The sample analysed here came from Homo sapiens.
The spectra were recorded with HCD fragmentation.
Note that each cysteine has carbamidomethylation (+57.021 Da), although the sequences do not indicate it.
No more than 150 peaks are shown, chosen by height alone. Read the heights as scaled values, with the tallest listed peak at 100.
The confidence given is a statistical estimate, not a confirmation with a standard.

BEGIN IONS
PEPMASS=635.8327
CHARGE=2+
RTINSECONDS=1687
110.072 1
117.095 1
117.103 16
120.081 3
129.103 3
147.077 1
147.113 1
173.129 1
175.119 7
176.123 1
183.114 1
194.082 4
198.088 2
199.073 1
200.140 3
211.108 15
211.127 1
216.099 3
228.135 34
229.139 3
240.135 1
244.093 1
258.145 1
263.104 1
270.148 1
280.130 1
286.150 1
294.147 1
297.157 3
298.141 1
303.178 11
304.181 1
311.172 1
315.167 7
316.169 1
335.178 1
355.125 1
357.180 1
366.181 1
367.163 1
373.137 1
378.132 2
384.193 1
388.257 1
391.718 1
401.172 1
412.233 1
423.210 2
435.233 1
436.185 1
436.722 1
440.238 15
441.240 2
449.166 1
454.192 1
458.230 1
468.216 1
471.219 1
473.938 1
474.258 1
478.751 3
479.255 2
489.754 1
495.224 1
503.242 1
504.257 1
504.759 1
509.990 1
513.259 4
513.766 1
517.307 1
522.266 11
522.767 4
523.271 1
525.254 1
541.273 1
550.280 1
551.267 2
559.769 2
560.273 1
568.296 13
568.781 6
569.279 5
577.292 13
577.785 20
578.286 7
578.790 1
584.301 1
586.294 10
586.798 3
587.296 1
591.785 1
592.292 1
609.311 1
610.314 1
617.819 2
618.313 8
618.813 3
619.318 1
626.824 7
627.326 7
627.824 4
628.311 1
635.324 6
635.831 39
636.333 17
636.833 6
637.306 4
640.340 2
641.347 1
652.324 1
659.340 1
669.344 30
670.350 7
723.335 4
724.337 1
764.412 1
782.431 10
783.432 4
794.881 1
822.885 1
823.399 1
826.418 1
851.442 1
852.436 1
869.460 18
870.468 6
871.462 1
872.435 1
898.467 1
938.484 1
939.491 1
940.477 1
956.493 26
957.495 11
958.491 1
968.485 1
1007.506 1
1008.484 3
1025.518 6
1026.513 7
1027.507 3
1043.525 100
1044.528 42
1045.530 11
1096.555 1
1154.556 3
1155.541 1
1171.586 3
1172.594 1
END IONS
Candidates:
  VQSSSLTQHQR (very strong)
Calculated mass: 1269.6426 Da | Precursor error: +6.5 ppm | Cleavages seen: 10 of 10 | Source protein: Neurotrophin receptor-interacting factor homolog (ZNF274, Q96GC6) | Neutral mass: 1269.651 Da
What each peak is:
mz,ion
175.12,y1
303.18,y2
440.24,y3
568.30,y4
669.34,y5
335.18,y5(2+)
782.43,y6
391.72,y6(2+)
869.46,y7
435.23,y7(2+)
956.49,y8
478.75,y8(2+)
1043.53,y9
522.27,y9(2+)
1171.59,y10
586.29,y10(2+)
228.14,b2
315.17,b3
968.49,b9
286.15,y2-17
423.21,y3-17
551.27,y4-17
764.41,y6-18
852.44,y7-17
938.48,y8-18
1025.52,y9-18
513.26,y9-18(2+)
1154.56,y10-17
577.29,y10-18(2+)
577.79,y10-17(2+)
211.11,b2-17
297.16,b3-18
298.14,b3-17
471.22,b5-18
584.30,b6-18
200.14,a2
626.82,precursor-18(2+)
635.83,precursor(2+)
198.09,QS-18 internal
216.10,QS internal
110.07,H immonium
176.12,y1+i
229.14,b2+i
304.18,y2+i
316.17,b3+i
441.24,y3+i
479.26,y8(2+)+i
513.77,y9-18(2+)+i
522.77,y9(2+)+i
523.27,y9(2+)+2i
578.29,y10-17(2+)+i
578.79,y10-17(2+)+2i
586.80,y10(2+)+i
587.30,y10(2+)+2i
627.33,precursor-18(2+)+i
627.82,precursor-18(2+)+2i
636.33,precursor(2+)+i
636.83,precursor(2+)+2i
670.35,y5+i
783.43,y6+i
870.47,y7+i
939.49,y8-18+i
957.50,y8+i
958.49,y8+2i
1026.51,y9-18+i
1044.53,y9+i
1045.53,y9+2i
1172.59,y10+i